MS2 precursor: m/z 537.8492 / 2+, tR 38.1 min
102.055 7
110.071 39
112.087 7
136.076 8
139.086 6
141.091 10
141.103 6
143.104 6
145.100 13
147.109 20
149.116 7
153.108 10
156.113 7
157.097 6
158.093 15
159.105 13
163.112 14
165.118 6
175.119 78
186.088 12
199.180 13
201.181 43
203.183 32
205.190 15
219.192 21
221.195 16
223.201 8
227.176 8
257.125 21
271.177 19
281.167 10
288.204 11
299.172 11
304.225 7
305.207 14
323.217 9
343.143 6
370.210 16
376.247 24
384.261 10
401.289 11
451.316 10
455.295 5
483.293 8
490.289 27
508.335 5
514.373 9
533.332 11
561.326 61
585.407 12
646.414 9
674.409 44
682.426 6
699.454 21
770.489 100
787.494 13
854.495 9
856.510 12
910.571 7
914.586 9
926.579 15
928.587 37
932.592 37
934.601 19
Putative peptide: [+304.2054]-ANALLIR [99%]
Mods: an iTRAQ 8-plex tag on the N-terminus
Intensity explained: 36%
Bonds covered: 6 of 6
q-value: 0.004
Annotated peaks:
m/z 175.119: y_1+
m/z 288.204: y_2+
m/z 401.289: y_3+
m/z 514.373: y_4+
m/z 585.407: y_5+
m/z 699.454: y_6+
m/z 376.247: b_1+
m/z 490.289: b_2+
m/z 561.326: b_3+
m/z 674.409: b_4+
m/z 787.494: b_5+
m/z 158.093: y_1-NH3+
m/z 271.177: y_2-NH3+
m/z 384.261: y_3-NH3+
m/z 682.426: y_6-NH3+
m/z 533.332: a_3+
m/z 646.414: a_4+
m/z 299.172: internal NAL
m/z 112.087: imm. R-NH3

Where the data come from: Material from Capra hircus was analysed. Conditions of this sample: strain: Anhui white goat; material: ovary; itraq mix: prepubertal and pubertal ovaries. For digestion, trypsin was used. Measured on Q Exactive HF.